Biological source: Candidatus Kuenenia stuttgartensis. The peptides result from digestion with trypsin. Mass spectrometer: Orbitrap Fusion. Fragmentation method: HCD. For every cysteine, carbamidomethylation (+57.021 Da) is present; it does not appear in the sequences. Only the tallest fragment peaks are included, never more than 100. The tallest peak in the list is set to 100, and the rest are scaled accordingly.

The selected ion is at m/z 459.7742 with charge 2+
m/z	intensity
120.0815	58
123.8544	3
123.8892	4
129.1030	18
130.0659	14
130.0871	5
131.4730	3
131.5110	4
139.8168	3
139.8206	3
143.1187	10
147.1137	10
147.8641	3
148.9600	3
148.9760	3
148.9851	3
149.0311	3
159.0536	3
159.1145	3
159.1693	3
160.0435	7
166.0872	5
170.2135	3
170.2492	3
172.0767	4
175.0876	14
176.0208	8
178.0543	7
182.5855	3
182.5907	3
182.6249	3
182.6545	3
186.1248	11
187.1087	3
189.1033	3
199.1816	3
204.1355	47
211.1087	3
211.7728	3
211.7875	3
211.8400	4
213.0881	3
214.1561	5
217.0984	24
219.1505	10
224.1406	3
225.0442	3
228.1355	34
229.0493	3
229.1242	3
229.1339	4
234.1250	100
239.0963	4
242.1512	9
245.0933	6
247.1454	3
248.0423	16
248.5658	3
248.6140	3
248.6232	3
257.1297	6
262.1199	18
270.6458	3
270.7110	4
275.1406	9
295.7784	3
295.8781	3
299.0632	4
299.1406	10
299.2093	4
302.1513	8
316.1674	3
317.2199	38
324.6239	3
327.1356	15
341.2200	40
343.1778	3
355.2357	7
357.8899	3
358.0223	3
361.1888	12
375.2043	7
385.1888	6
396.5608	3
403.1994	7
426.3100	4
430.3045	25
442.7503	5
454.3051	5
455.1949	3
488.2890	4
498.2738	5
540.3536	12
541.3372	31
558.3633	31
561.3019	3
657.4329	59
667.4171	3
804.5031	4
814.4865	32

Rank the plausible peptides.
NFVQLIGK
Confidence: firm, 99%

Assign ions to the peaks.
y1 = 147.1137, y2 = 204.1355, y3 = 317.2199, y4 = 430.3045, y5 = 558.3633, y6 = 657.4329, y7 = 804.5031, b2 = 262.1199, b3 = 361.1888, y1-H2O = 129.1030, y1-NH3 = 130.0871, y2-H2O = 186.1248, y2-NH3 = 187.1087, y3-H2O = 299.2093, y5-NH3 = 541.3372, b2-NH3 = 245.0933, b3-H2O = 343.1778, a2 = 234.1250, internal QL-CO = 214.1561, internal FV-CO = 219.1505, internal VQ = 228.1355, internal QL = 242.1512, internal FV = 247.1454, internal VQL = 341.2200, internal QLI = 355.2357, internal FVQ = 375.2043, internal VQLI = 454.3051, internal FVQL = 488.2890, immonium F = 120.0815

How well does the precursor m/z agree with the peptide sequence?
The theoretical m/z is 459.7740, which gives an error of +0.4 ppm.

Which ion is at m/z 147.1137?
The peak at m/z 147.1137 is assigned to y1, which represents the last residue (K), charge 1+.

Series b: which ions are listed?
b2 and b3.

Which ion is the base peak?
m/z 234.1250, ion a2, the first 2 residues (NF), charge 1+, minus CO.